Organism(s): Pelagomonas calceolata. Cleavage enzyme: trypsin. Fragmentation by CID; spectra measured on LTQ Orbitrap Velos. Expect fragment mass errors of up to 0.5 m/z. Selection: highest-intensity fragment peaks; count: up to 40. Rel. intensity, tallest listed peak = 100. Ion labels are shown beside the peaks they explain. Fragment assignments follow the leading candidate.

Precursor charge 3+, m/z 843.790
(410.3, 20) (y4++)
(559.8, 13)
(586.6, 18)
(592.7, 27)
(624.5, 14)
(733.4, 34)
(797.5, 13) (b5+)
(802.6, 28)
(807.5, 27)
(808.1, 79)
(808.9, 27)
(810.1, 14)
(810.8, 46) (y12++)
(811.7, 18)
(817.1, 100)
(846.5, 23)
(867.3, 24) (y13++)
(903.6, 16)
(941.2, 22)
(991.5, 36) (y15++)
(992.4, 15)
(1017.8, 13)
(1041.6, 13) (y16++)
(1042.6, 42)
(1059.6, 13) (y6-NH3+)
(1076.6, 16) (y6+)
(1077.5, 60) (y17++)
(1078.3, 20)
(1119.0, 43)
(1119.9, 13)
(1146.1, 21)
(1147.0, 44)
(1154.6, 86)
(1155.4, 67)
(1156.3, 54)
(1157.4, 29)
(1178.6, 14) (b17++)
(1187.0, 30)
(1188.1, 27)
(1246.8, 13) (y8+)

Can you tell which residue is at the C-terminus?
It is arginine (R).

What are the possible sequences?
- [+229.1629]-M[+15.9949]ATTFIGNTTAVQETWK[+229.1629]R - 0.90
- [+229.1629]-MSTTFIGNSTAIQETWK[+229.1629]R - 0.05
Another sequence also explains some of the peaks.